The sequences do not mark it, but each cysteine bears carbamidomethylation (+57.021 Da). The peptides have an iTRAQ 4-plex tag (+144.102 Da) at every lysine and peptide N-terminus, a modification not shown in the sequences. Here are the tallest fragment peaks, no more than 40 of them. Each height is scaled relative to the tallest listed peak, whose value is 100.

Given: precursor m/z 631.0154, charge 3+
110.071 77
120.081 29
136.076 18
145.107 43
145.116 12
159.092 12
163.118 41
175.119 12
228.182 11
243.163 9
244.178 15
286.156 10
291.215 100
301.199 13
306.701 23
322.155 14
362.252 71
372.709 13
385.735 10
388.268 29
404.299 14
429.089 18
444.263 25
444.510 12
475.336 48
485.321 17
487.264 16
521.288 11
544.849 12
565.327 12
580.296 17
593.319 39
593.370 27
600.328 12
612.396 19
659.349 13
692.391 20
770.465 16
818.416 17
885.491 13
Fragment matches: y1+ at 291.215, y2+ at 362.252, y3+ at 475.336, y4+ at 612.396, y4++ at 306.701, y6+ at 770.465, y6++ at 385.735, y7+ at 885.491, y10++ at 600.328, b1+ at 244.178, b3+ at 593.319, b4+ at 692.391, a3+ at 565.327, Imm-H at 110.071, Imm-Y at 136.076, Imm-W at 159.092
Leading candidate: VWYVSNIDGTHIAK - 99%
Error: +0.0 ppm; Backbone bonds with an ion: 9 of 13; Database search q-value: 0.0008; Source protein: Glucose-6-phosphate isomerase (GPI, P06744); Residues the ladder does not order: W2-Y3, S5-I7, G9-T10

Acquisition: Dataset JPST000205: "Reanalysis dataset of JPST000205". This one is from Homo sapiens. Digestion protease: trypsin. The mass spectrometer was LTQ Orbitrap Velos.